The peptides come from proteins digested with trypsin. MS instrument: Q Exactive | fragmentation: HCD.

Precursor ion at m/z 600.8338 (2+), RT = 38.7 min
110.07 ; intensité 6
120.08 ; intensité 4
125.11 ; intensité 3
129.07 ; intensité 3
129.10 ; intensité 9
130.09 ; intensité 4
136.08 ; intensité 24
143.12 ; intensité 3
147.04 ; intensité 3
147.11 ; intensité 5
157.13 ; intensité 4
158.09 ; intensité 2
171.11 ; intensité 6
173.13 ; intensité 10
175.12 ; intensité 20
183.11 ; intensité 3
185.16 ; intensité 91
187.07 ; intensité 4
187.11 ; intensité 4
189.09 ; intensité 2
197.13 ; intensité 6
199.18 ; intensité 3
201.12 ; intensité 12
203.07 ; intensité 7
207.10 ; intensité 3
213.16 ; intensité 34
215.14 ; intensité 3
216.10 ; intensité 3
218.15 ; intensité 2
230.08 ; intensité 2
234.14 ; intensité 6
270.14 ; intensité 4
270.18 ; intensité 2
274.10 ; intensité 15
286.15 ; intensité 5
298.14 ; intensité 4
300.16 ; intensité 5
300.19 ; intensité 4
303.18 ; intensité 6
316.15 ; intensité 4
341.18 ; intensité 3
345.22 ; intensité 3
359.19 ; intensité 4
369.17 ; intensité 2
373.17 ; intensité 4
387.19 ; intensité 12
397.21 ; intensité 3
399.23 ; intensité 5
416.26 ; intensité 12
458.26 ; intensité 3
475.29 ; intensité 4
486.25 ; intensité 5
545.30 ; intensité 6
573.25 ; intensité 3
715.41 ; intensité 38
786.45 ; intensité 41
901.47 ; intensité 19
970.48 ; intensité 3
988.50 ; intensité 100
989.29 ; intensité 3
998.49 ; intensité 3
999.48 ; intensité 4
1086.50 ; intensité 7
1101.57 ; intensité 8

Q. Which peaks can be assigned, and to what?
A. 175.12 y1; 303.18 y2; 416.26 y3; 545.30 y4; 715.41 y6; 786.45 y7; 901.47 y8; 988.50 y9; 1101.57 y10; 213.16 b2; 300.19 b3; 486.25 b5; 158.09 y1-NH3; 286.15 y2-NH3; 399.23 y3-NH3; 970.48 y9-H2O; 397.21 b4-H2O; 185.16 a2; 458.26 a5; 143.12 internal-LG-CO; 171.11 internal-LG; 173.13 internal-LS-CO; 183.11 internal-LS-H2O; 187.07 internal-DA; 201.12 internal-LS; 203.07 internal-SD; 274.10 internal-SDA; 298.14 internal-LSD-H2O; 300.16 internal-DAL; 316.15 internal-LSD; 387.19 internal-LSDA

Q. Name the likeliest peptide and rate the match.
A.
1. VLSDALGELQR - 0.99

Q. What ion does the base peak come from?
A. m/z 988.50: y9, the last 9 residues (SDALGELQR), charge 1+.